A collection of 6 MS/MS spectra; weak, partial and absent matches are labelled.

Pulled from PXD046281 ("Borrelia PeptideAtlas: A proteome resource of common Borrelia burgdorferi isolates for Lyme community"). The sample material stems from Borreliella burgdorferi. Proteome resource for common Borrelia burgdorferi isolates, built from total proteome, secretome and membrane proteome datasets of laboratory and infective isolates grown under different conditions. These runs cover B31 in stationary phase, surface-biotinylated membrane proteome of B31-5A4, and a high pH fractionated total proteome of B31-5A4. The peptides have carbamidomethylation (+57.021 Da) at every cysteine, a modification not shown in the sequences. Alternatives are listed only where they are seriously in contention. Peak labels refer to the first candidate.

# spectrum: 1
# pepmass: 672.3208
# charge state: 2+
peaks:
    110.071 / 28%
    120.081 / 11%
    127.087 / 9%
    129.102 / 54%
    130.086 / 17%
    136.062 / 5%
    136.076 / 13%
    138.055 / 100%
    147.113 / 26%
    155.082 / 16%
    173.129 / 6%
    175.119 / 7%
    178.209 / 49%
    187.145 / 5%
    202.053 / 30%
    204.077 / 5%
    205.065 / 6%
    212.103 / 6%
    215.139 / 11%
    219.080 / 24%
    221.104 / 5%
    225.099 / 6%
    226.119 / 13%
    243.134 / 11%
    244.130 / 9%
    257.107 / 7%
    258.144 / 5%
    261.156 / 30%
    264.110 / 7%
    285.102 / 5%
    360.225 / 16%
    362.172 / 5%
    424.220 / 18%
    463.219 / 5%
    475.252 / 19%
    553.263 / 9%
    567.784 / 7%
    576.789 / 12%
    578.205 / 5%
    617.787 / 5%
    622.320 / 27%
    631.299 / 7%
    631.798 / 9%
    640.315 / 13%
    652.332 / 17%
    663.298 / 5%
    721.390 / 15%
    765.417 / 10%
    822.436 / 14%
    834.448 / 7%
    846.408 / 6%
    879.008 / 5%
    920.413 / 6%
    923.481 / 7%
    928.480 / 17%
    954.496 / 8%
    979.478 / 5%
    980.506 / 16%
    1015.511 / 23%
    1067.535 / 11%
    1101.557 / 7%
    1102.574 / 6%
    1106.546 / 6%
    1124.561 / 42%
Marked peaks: y1 = 147.113, y2 = 261.156, y3 = 360.225, y4 = 475.252, y5 = 622.320, y6 = 721.390, y7 = 822.436, y8 = 923.481, y9 = 980.506, y10 = 1067.535, y11 = 1124.561, b2 = 219.080, y1-H2O = 129.102, y1-NH3 = 130.086, y2-NH3 = 244.130, y11-H2O = 1106.546, b2-CH4SO = 155.082, b3-CH4SO = 212.103, internal-VFD = 362.172, internal-TVFD = 463.219, immonium F = 120.081
Proposed peptide: AM(ox)GSGTTVFDVNK picked at isotope +1 (confident)

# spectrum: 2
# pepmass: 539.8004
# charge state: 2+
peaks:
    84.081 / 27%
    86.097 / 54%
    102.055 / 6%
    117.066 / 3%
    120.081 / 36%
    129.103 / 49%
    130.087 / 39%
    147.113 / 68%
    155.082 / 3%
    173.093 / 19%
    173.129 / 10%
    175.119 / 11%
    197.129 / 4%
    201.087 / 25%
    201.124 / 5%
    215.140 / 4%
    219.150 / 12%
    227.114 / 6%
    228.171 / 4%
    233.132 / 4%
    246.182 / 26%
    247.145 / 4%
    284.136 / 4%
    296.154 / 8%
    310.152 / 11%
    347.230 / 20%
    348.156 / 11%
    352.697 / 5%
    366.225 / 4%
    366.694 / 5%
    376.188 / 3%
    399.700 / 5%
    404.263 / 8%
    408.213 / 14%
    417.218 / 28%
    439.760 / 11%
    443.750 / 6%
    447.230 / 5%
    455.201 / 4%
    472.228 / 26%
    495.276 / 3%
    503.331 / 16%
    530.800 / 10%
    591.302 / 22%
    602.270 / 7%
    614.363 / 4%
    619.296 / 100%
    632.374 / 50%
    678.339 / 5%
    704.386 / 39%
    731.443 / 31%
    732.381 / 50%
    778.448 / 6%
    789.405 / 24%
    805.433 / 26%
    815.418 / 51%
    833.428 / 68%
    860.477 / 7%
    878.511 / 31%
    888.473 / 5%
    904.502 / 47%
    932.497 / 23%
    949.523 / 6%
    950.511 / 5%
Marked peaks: y1 = 147.113, y2 = 246.182, y3 = 347.230, y8 = 950.511, b5 = 619.296, b5 2+ = 310.152, b6 = 732.381, b6 2+ = 366.694, b7 = 833.428, b7 2+ = 417.218, b8 = 932.497, y1-H2O = 129.103, y1-NH3 = 130.087, y2-H2O = 228.171, b5-NH3 = 602.270, b7-H2O = 815.418, b7-H2O 2+ = 408.213, a5 = 591.302, a6 = 704.386, a7 = 805.433, a8 = 904.502, precursor-H2O 2+ = 530.800, internal-TV-CO = 173.129, internal-IT-H2O = 197.129, internal-TV = 201.124, internal-IT = 215.140, immonium K-NH3 = 84.081, immonium L/I = 86.097, immonium F = 120.081
Proposed peptide: KN(deam)NFNITVK (likely); or KNNFN(deam)ITVK (unlikely); or KNN(deam)FNITVK (unlikely)

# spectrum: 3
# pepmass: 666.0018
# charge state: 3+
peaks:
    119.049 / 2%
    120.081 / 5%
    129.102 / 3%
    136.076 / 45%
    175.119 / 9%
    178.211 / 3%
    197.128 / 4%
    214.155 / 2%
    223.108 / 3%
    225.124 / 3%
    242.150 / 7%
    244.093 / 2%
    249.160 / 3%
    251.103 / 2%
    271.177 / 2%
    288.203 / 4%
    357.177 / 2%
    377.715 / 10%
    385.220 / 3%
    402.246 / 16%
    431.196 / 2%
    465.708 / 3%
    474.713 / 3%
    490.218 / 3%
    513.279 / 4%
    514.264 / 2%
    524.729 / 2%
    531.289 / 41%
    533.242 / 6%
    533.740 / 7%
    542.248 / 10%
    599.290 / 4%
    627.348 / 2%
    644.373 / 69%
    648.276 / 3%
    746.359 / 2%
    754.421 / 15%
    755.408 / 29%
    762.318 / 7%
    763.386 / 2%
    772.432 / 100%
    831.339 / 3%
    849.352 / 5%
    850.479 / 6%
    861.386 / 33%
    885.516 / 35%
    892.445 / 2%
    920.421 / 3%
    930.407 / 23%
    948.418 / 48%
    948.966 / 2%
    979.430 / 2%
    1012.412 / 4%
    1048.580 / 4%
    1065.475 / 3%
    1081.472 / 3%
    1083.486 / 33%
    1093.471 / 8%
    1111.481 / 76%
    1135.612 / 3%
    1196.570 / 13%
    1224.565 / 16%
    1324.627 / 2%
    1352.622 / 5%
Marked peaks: y1 = 175.119, y2 = 288.203, y3 = 402.246, y4 = 531.289, y5 = 644.373, y6 = 772.432, y7 = 885.516, y8 = 1048.580, y9 = 1135.612, y15 2+ = 948.966, b5 = 599.290, b6 = 746.359, b7 = 861.386, b7 2+ = 431.196, b8 = 948.418, b8 2+ = 474.713, b9 = 1111.481, b10 = 1224.565, b11 = 1352.622, y2-NH3 = 271.177, y3-NH3 = 385.220, y4-H2O = 513.279, y4-NH3 = 514.264, y5-NH3 = 627.348, y6-H2O = 754.421, y6-NH3 = 755.408, y6-H2O 2+ = 377.715, b8-H2O = 930.407, b8-H2O 2+ = 465.708, b9-H2O = 1093.471, a8 = 920.421, a9 = 1083.486, a10 = 1196.570, a11 = 1324.627, internal-IQ-CO = 214.155, internal-SY-CO = 223.108, internal-IQ = 242.150, internal-EN = 244.093, internal-SY = 251.103, internal-LEN = 357.177, internal-NRDF = 533.242, immonium F = 120.081, immonium Y = 136.076
Proposed peptide: VNNRDFN(deam)SYIQLENLR (confident)

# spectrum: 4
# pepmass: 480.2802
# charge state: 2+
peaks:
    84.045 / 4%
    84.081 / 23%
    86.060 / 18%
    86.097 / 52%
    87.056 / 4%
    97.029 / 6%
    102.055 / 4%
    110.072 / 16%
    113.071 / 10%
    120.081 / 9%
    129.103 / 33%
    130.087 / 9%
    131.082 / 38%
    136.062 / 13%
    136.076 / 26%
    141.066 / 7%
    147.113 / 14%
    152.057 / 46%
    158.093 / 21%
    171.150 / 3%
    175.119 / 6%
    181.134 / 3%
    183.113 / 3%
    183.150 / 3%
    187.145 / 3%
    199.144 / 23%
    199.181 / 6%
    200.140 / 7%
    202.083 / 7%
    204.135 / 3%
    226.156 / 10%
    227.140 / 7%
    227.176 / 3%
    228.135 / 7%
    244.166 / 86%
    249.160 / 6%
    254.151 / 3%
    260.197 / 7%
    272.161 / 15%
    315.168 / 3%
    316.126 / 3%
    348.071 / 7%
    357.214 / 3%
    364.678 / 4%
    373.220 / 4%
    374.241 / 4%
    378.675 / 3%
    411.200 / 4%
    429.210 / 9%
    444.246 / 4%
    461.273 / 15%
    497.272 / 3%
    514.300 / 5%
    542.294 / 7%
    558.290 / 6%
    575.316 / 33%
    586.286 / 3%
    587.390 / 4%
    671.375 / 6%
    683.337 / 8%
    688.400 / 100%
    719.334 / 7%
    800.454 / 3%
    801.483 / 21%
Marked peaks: y1 = 147.113, y2 = 260.197, y3 = 374.241, y4 = 461.273, y5 = 575.316, y6 = 688.400, y7 = 801.483, b4 = 497.272, y1-H2O = 129.103, y1-NH3 = 130.087, y3-NH3 = 357.214, y4-NH3 = 444.246, y5-NH3 = 558.290, y6-NH3 = 671.375, internal-INS = 315.168, internal-NSN = 316.126, internal-INSN = 429.210, immonium K-NH3 = 84.081, immonium L/I = 86.097, immonium N = 87.056
Proposed peptide: (ac)-NIINSNLK picked at isotope +2 (probable)

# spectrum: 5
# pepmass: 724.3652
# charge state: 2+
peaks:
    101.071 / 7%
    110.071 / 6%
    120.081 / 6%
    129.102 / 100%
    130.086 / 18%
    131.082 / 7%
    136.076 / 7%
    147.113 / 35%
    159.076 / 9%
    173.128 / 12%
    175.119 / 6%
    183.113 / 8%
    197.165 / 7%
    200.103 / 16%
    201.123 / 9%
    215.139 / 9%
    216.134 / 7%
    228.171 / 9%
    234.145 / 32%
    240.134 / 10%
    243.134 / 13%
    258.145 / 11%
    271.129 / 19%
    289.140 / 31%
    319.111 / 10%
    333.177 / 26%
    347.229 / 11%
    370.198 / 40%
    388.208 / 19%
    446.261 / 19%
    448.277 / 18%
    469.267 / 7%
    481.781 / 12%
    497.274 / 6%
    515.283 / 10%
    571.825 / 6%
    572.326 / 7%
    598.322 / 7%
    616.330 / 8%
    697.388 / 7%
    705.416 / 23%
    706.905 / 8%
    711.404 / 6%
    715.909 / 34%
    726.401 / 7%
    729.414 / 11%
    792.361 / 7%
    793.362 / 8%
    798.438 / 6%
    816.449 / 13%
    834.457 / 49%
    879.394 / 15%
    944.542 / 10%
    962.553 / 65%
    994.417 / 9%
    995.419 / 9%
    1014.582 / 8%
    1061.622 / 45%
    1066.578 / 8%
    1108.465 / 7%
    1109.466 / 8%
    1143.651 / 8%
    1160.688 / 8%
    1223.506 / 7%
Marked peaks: y1 = 147.113, y2 = 234.145, y3 = 347.229, y4 = 448.277, b2 = 201.123, y1-H2O = 129.102, y1-NH3 = 130.086, y2-H2O = 216.134, b2-H2O = 183.113, a2 = 173.128, immonium F = 120.081
Proposed peptide: TVT(ph)RSLFN(deam)TLSK (possible); or T(ph)VTRSLFN(deam)TLSK (unlikely); or TVTRS(ph)LFN(deam)TLSK (unlikely)

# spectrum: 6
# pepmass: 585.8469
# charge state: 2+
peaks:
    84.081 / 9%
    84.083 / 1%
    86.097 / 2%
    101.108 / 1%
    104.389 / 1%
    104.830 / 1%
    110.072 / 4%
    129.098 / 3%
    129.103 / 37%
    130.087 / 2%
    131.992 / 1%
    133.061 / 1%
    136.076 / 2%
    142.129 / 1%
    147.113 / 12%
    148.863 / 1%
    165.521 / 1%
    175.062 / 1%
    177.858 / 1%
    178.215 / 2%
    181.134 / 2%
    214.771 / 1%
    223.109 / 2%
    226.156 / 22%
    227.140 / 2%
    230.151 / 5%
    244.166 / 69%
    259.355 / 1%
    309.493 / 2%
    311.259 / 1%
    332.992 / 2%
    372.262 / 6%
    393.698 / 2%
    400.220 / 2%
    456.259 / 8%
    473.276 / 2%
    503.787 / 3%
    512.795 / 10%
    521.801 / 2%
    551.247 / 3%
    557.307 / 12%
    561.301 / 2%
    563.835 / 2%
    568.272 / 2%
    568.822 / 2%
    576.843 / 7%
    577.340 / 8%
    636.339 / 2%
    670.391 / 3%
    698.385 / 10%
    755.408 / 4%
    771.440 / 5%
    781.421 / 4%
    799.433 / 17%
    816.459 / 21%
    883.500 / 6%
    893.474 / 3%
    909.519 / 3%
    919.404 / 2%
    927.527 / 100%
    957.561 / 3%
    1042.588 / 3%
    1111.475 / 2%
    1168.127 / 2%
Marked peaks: nothing assigned
Proposed peptide: no reliable match